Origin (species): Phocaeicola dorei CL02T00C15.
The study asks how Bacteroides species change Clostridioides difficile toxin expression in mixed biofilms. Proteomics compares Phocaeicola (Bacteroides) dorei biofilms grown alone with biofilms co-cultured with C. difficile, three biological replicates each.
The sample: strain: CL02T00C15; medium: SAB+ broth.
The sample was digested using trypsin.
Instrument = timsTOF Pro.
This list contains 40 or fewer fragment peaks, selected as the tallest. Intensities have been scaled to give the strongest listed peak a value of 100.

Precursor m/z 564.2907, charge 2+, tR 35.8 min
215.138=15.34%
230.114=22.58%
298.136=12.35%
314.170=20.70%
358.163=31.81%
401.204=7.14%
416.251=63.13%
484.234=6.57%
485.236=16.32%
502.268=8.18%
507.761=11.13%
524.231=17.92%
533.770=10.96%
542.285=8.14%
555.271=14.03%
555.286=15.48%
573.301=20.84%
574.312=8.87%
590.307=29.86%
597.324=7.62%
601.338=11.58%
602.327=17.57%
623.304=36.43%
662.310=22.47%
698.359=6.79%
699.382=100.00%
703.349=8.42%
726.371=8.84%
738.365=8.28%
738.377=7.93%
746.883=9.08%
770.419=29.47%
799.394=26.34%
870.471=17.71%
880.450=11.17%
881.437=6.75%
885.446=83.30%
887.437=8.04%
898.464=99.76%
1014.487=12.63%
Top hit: LEDAPWPATK, probability 0.99
PTMs: none
Monoisotopic mass: 1126.5659 Da
Precursor mass error: +0.9 ppm
Backbone bonds with an ion: 6 of 9
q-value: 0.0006
Source protein: DUF2795 domain-containing protein (CE91St7_17400, A0A076J565)
Position in protein: 11-20
Labelled peaks: 699.382 [y6+], 885.446 [y8+], 416.251 [y4+], 358.163 [b3+], 770.419 [y7+], 602.327 [y5+], 555.286 [parent-H2O++], 215.138 [a2+], 1014.487 [y9+]